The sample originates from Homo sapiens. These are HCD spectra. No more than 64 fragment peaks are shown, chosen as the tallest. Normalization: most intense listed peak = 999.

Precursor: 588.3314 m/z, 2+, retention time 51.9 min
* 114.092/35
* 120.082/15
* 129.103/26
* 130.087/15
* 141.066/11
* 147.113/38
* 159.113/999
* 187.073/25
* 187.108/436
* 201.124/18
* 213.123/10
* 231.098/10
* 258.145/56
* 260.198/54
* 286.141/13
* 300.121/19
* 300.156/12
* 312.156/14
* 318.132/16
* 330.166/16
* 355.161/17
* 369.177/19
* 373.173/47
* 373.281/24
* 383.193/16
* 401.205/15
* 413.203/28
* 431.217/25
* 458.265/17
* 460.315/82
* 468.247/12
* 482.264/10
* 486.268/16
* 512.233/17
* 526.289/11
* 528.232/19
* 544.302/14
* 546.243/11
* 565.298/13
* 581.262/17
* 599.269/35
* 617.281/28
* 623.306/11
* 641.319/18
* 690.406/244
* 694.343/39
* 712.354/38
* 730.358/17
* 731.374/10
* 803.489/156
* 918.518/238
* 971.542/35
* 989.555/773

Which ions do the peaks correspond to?
mz,ion
147.113,y1 +K
260.198,y2 +L
373.281,y3 +I
460.315,y4 +S
690.406,y6 +TE
803.489,y7 +L
918.518,y8 +D
989.555,y9 +A
187.108,b2 +SV
258.145,b3 +A
373.173,b4 +D
129.103,y1-H2O
130.087,y1-NH3
971.542,y9-H2O
355.161,b4-H2O
468.247,b5-H2O
159.113,a2
187.073,internal AD
201.124,internal SI
231.098,internal TE
286.141,internal VAD
300.121,internal TES-H2O
300.156,internal ADL
312.156,internal DLT-H2O
318.132,internal TES
330.166,internal DLT
401.205,internal ADLT
431.217,internal LTES

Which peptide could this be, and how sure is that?
SVADLTESILK
Estimated confidence: high

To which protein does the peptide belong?
L-lactate dehydrogenase A-like 6A (LDHAL6A, Q6ZMR3), residues 255 to 265; the same sequence is also encoded elsewhere (other genes: 1).

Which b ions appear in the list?
b2, b3 and b4.

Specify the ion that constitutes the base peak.
The ion at m/z 159.113 is a2, corresponding to the first 2 residues (SV), charge 1+, minus CO.